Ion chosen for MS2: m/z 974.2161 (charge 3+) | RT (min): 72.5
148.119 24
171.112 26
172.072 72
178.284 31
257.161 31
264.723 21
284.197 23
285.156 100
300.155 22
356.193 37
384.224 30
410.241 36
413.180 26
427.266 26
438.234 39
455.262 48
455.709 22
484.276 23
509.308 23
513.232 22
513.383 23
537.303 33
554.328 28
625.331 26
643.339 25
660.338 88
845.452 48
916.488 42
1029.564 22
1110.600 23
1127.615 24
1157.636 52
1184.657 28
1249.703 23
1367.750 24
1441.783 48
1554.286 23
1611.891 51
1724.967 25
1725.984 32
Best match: GNLVAVISNGTAVLGLGNIGALAGKPVMEGK
Reliability: good, 90%
Modified residues: none | Formula: C128H222N36O39S | Calculated mass: 2919.6216 Da | Precursor error: +1.7 ppm | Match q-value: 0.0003 | Protein match: NADP-dependent malic enzyme (maeB, P76558) | Position in protein: 64-94 | Order taken from the database: G1-N2, S8-V13, G15-L16, G17-I19, G20-A21, G24-K25, P26-K31
Fragment annotation: 171.112 is int(VA), 172.072 is b2, 257.161 is a3, 284.197 is int(LVA), 285.156 is b3, 356.193 is int(NIGA), 384.224 is b4, 427.266 is a5, 438.234 is b5-NH3, 455.262 is b5, 537.303 is b6-NH3, 554.328 is b6, 660.338 is y6, 845.452 is y8, 916.488 is y9, 1029.564 is y10, 1127.615 is y24++, 1157.636 is y12, 1367.750 is y14-NH3, 1441.783 is y15, 1611.891 is y17, 1724.967 is y18, 1725.984 is y18 isotope

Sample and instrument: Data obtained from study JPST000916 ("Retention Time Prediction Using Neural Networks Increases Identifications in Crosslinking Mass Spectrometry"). Material from Escherichia coli was analysed. Recorded for this sample: material: Fanconi anaemia monoubiquitin ligase complex; extract: SCX fractionation; fraction: SCX 25 to 28. Proteins were digested with trypsin. Data were collected on Q Exactive.